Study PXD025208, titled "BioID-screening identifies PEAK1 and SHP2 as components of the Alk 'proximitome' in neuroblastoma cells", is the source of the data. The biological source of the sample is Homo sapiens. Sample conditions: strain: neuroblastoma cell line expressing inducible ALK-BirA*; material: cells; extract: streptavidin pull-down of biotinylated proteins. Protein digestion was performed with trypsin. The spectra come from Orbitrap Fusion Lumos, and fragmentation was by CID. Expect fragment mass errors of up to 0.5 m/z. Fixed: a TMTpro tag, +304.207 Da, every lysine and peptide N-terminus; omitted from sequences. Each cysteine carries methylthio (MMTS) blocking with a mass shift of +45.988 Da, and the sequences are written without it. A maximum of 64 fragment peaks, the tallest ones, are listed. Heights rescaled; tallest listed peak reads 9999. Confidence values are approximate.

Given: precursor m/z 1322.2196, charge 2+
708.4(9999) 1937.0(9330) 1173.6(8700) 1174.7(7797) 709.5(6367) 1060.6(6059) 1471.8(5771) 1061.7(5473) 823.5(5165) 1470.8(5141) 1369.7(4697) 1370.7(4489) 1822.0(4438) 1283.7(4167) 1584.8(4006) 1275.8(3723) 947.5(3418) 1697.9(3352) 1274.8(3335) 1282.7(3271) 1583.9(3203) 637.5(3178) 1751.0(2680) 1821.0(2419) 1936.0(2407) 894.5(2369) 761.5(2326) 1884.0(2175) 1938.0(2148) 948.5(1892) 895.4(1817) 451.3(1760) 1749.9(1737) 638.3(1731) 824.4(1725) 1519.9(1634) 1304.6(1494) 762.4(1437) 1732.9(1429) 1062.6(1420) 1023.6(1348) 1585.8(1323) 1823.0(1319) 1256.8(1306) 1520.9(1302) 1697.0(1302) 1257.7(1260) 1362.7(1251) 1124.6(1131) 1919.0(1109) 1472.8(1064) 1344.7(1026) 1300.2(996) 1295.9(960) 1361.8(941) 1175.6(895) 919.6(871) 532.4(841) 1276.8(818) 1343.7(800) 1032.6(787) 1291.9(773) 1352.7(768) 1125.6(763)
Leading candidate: INTQWLLTSGTTEAN(deam)AWK (99%)
Modified residues: deamidation on N15
Monoisotopic mass: 2642.4201 Da
Precursor error: +1.7 ppm
Matched intensity: 64%
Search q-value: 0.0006
Precursor neutral mass: 2642.425 Da
Stretches of unproven order: I1-N2, T3-Q4, G10-T11
Labelled peaks:
ion	m/z
y1	451.3
y2	637.5
y3	708.4
y4	823.5
y5	894.5
y6	1023.6
y7	1124.6
y9	1282.7
y10	1369.7
y11	1470.8
y12	1583.9
y13	1697.0
b2	532.4
b4	761.5
b5	947.5
b6	1060.6
b7	1173.6
b8	1274.8
b9	1361.8
b11	1519.9
b13	1749.9
b14	1821.0
b15	1936.0
y10-NH3	1352.7
b8-H2O	1256.8
b9-H2O	1343.7
b9-NH3	1344.7
b13-NH3	1732.9
b15-NH3	1919.0
a5	919.6
a6	1032.6
y2 isotope	638.3
b4 isotope	762.4
y4 isotope	824.4
b5 isotope	948.5
y7 isotope	1125.6
b7 isotope	1174.7
y10 isotope	1370.7
y11 isotope	1471.8
b11 isotope	1520.9